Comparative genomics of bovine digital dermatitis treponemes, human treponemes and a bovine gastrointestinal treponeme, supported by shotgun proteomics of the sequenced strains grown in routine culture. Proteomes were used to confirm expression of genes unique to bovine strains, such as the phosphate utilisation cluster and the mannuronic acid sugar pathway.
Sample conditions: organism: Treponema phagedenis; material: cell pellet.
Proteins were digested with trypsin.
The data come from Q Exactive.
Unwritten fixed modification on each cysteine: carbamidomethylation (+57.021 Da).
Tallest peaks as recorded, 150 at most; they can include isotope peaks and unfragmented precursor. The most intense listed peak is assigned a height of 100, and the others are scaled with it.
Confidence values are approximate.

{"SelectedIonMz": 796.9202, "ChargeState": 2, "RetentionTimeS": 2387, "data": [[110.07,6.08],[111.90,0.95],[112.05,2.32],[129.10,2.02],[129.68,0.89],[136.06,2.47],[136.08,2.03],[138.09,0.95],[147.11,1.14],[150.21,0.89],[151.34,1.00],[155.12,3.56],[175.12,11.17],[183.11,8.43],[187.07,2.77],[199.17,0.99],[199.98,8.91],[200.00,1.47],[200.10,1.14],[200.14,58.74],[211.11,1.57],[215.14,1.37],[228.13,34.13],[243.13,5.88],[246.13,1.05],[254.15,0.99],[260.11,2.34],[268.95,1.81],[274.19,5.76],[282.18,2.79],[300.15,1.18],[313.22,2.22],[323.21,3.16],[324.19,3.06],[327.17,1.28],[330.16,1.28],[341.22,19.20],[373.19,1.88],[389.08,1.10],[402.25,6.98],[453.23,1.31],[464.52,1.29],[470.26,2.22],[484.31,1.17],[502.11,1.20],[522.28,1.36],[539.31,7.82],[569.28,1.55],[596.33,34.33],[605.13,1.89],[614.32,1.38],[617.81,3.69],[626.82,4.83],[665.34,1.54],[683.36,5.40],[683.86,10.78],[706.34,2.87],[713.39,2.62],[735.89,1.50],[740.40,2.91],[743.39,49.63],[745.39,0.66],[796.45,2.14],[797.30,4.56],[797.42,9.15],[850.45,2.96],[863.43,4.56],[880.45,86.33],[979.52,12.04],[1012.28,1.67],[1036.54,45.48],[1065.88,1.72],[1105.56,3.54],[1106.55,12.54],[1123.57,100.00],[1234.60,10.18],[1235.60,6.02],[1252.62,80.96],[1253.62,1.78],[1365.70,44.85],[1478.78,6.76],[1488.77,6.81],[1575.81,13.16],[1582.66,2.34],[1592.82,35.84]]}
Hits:
- NLLESGVHFGHQVR (confidence 0.99)
Modified residues: none
Formula: C70H109N23O20
Intensity explained: 85%
Bond coverage: 13 of 13
From protein: Small ribosomal subunit protein uS2 (rpsB, A0A0B7GX46)
Measured neutral mass: 1591.826 Da
Order taken from the database: none
Assigned peaks: {"1123.57": "y10", "880.45": "y7", "1252.62": "y11", "200.14": "a2", "743.39": "y6", "1036.54": "y9", "1365.70": "y12", "1592.82": "prec", "596.33": "y5", "228.13": "b2", "341.22": "b3", "1106.55": "y10-NH3", "979.52": "y8", "175.12": "y1", "1234.60": "y11-H2O", "539.31": "y4", "402.25": "y3", "1478.78": "y13", "110.07": "Imm-H", "1235.60": "y11-H2O iso1", "243.13": "internal LE", "274.19": "y2", "683.36": "y12++", "626.82": "y11++", "863.43": "y7-NH3", "617.81": "y11-H2O++", "1105.56": "y10-H2O", "323.21": "b3-H2O", "324.19": "b3-NH3", "850.45": "b8", "713.39": "b7", "470.26": "b4", "313.22": "a3", "1253.62": "y11 iso1", "211.11": "b2-NH3", "614.32": "b6", "215.14": "internal LE-CO", "522.28": "y4-NH3", "453.23": "b4-NH3", "330.16": "internal LES"}